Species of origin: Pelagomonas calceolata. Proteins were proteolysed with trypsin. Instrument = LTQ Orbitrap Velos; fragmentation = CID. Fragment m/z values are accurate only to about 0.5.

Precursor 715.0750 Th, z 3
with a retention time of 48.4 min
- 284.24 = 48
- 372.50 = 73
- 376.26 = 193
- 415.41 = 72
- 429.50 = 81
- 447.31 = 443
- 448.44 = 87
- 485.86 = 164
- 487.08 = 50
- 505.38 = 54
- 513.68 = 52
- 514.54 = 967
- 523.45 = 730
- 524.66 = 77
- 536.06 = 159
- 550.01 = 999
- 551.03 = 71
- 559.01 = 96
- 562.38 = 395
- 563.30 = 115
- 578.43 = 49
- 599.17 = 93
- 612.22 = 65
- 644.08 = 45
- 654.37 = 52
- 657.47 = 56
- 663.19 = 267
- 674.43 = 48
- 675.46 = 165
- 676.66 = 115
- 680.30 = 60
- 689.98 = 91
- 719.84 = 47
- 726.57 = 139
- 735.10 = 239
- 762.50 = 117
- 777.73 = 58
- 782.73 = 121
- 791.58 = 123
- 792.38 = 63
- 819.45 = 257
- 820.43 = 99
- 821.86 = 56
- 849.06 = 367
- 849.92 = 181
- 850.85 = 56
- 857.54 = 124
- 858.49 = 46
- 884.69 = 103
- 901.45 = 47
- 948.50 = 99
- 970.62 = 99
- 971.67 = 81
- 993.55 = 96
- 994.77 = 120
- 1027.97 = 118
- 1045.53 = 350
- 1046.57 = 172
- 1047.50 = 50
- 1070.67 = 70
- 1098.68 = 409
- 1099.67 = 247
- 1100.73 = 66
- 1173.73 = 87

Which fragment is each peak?
y1	376.26
b6(2+)	429.50
y2	447.31
y2 13C	448.44
b7(2+)	485.86
b8-H2O(2+)	505.38
b8(2+)	514.54
y8(2+)	523.45
b9(2+)	550.01
y9(2+)	559.01
y3	562.38
y3 13C	563.30
y10-H2O(2+)	578.43
y11(2+)	644.08
b11(2+)	663.19
y4	675.46
b13(2+) or y13-H2O(2+)	735.10
y5	762.50
b14(2+)	791.58
y6	819.45
y6 13C	820.43
b15(2+)	849.06
b6	857.54
b6 13C	858.49
b16(2+)	884.69
y7	948.50
b7	970.62
y8	1045.53
y8 13C	1046.57
b9	1098.68
b9 13C	1099.67
y10	1173.73

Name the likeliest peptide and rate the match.
  (tmt)-RAAESILGAPEGSLDAK(tmt) 0.99

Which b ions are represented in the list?
b6, b7, b8, b9, b11, b14, b15 and b16.

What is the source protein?
Uncharacterized protein (PECAL_1P32110, A0A8J2SFI3), residues 395 to 411.